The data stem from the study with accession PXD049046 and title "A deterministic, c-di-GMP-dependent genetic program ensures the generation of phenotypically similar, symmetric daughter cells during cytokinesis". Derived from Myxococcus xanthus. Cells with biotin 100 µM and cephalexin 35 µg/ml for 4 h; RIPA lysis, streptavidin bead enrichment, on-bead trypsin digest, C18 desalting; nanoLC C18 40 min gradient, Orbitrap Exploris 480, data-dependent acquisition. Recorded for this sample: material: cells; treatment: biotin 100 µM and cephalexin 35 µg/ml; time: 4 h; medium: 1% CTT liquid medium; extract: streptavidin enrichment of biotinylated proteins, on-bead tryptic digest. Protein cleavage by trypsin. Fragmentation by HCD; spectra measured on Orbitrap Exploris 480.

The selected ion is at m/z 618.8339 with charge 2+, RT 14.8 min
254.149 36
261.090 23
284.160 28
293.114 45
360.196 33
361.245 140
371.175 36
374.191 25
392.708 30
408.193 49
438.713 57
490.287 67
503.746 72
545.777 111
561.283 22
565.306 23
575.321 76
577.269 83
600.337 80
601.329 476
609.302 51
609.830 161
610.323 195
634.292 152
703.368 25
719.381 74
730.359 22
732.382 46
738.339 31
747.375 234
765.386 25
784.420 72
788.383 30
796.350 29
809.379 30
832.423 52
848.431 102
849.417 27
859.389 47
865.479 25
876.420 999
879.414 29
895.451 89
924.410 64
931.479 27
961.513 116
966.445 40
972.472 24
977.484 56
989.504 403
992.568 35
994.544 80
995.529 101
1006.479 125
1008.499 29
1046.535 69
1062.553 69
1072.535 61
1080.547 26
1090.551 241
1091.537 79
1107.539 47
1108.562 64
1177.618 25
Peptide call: RQYEGIEITK (0.99)
Modified residues: none
Chemical formula: C54H89N15O18
Calculated mass: 1235.6510 Da
Precursor error: +1.8 ppm
Matched intensity: 57%
Bond coverage: 7 of 9
Measured neutral mass: 1235.653 Da
Peak labels:
254.149 36 ?
261.090 23 ?
284.160 28 ?
293.114 45 int(YE)
360.196 33 ?
361.245 140 y3
371.175 36 ?
374.191 25 b6(2+)
392.708 30 ?
408.193 49 ?
438.713 57 b7(2+)
490.287 67 y4
503.746 72 ?
545.777 111 b9(2+)
561.283 22 ?
565.306 23 ?
575.321 76 ?
577.269 83 b4
600.337 80 ?
601.329 476 ?
609.302 51 ?
609.830 161 precursor-18(2+)
610.323 195 precursor-17(2+)
634.292 152 b5
703.368 25 ?
719.381 74 a6
730.359 22 b6-17
732.382 46 ?
738.339 31 ?
747.375 234 b6
765.386 25 ?
784.420 72 ?
788.383 30 ?
796.350 29 ?
809.379 30 ?
832.423 52 ?
848.431 102 ?
849.417 27 ?
859.389 47 b7-17
865.479 25 ?
876.420 999 b7
879.414 29 ?
895.451 89 ?
924.410 64 ?
931.479 27 ?
961.513 116 a8
966.445 40 ?
972.472 24 b8-17
977.484 56 ?
989.504 403 b8
992.568 35 ?
994.544 80 ?
995.529 101 ?
1006.479 125 ?
1008.499 29 ?
1046.535 69 ?
1062.553 69 y9-18
1072.535 61 b9-18
1080.547 26 y9
1090.551 241 b9
1091.537 79 ?
1107.539 47 ?
1108.562 64 ?
1177.618 25 ?